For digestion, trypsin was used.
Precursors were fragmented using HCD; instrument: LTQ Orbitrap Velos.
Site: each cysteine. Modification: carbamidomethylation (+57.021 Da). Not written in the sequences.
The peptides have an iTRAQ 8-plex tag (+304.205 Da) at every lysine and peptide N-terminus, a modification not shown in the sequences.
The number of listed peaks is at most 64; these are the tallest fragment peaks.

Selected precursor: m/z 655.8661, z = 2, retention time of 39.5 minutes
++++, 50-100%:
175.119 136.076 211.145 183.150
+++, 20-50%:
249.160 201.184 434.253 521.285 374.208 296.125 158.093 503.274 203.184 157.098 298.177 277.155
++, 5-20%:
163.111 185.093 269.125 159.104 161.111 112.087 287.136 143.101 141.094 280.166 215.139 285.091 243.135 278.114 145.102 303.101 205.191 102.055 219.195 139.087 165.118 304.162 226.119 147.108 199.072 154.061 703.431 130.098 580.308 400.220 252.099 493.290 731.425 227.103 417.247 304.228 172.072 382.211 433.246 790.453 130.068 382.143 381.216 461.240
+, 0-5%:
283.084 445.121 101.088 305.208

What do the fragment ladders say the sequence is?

Taking the precursor at m/z 655.8661 with its charge of 2+, we get a neutral mass of 1309.718 Da.

y series, C-terminal residue first, counted from water plus a proton (19.018):
y1 175.119: +156.101 = R
y2 304.162: +129.043 = E
y3 417.247: +113.085 = L/I
y4 580.308: +163.061 = Y
y6 790.453: +210.145 = perhaps L/I + P (order unknown)
What remains between the final y ion and the whole peptide (MH+)? 520.27 = perhaps D + T, or E + S, after taking off the terminal +304.21 (order unknown)

b ladder, read from the N-terminal end, beginning with a proton (1.007):
b1 434.253: +433.246 = E with the terminal +304.21
b2 521.285: +87.032 = S
b4 731.425: +210.140 = perhaps L/I + P (order unknown)

That gives ES[gap 210.140]YLER; these steps do not settle the rest. Each L may be isoleucine.

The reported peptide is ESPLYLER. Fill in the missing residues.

210.140: PL, 210.137 by calculation
Total: 1309.718 Da calculated, 1309.718 Da from the precursor.

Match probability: 99%
Explained peaks:
- 102.06: Imm-E
- 112.09: Imm-R-NH3
- 136.08: Imm-Y
- 158.09: y1-NH3
- 175.12: y1
- 280.17: int SPL-H2O
- 287.14: y2-NH3
- 298.18: int SPL
- 304.16: y2
- 305.21: intact tag
- 374.21: int PLY
- 400.22: y3-NH3
- 417.25: y3
- 434.25: b1
- 461.24: int SPLY
- 493.29: a2
- 503.27: b2-H2O
- 521.29: b2
- 580.31: y4
- 703.43: a4
- 731.43: b4
- 790.45: y6